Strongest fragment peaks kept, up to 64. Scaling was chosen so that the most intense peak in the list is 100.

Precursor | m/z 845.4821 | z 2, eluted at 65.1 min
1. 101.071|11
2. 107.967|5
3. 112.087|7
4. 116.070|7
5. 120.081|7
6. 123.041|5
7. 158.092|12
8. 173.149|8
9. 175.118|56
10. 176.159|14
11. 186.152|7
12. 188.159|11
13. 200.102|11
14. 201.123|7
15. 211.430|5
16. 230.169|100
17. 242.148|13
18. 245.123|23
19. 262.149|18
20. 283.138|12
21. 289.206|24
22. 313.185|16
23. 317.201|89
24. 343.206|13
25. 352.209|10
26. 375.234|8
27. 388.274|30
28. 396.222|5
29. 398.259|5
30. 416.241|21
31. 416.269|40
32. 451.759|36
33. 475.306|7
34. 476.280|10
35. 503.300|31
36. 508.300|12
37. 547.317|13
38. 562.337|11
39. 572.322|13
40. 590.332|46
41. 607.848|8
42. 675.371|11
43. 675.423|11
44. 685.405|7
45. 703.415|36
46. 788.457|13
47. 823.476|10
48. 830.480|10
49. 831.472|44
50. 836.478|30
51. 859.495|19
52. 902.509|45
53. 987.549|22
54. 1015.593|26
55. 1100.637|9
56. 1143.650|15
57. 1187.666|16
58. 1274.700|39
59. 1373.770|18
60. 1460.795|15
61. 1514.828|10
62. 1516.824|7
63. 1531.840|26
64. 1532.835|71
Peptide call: (tmt)-SVSSIQALQATISR (confidence 0.99)
Modified residues: a TMT 6/10/11-plex tag on the N-terminus | Precursor error: -7.5 ppm | Intensity explained: 74% | Bonds covered: 13 of 13 | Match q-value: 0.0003 | Protein's organism: Mus musculus | Precursor neutral mass: 1688.950 Da | Order not fixed by the main ion series: none
Peak identities:
1. 101.071|11 Imm-Q
2. 107.967|5 none
3. 112.087|7 Imm-R-NH3
4. 116.070|7 none
5. 120.081|7 none
6. 123.041|5 none
7. 158.092|12 y(1)-NH3
8. 173.149|8 none
9. 175.118|56 y(1)
10. 176.159|14 none
11. 186.152|7 none
12. 188.159|11 none
13. 200.102|11 int(QA)
14. 201.123|7 int(SI)
15. 211.430|5 none
16. 230.169|100 whole tag
17. 242.148|13 int(IQ)
18. 245.123|23 y(2)-NH3
19. 262.149|18 y(2)
20. 283.138|12 none
21. 289.206|24 a(1)
22. 313.185|16 int(IQA)
23. 317.201|89 b(1)
24. 343.206|13 none
25. 352.209|10 none
26. 375.234|8 y(3)
27. 388.274|30 a(2)
28. 396.222|5 none
29. 398.259|5 b(2)-H2O
30. 416.241|21 none
31. 416.269|40 b(2)
32. 451.759|36 none
33. 475.306|7 a(3)
34. 476.280|10 y(4)
35. 503.300|31 b(3)
36. 508.300|12 none
37. 547.317|13 y(5)
38. 562.337|11 a(4)
39. 572.322|13 b(4)-H2O
40. 590.332|46 b(4)
41. 607.848|8 none
42. 675.371|11 y(6)
43. 675.423|11 a(5)
44. 685.405|7 b(5)-H2O
45. 703.415|36 b(5)
46. 788.457|13 y(7)
47. 823.476|10 none
48. 830.480|10 none
49. 831.472|44 b(6)
50. 836.478|30 p-H2O 2+
51. 859.495|19 y(8)
52. 902.509|45 b(7)
53. 987.549|22 y(9)
54. 1015.593|26 b(8)
55. 1100.637|9 y(10)
56. 1143.650|15 b(9)
57. 1187.666|16 y(11)
58. 1274.700|39 y(12)
59. 1373.770|18 y(13)
60. 1460.795|15 none
61. 1514.828|10 none
62. 1516.824|7 none
63. 1531.840|26 none
64. 1532.835|71 none

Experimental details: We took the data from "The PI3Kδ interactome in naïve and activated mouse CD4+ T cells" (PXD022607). The sample was taken from Mus musculus. Conditions of this sample: material: CD4+ T cell blasts; extract: streptavidin affinity purification; mixed: p110δ-AviTag vs control pull-down, unstimulated vs TCR-stimulated. Proteins were proteolysed with trypsin. Instrument: Q Exactive Plus; fragmentation: HCD.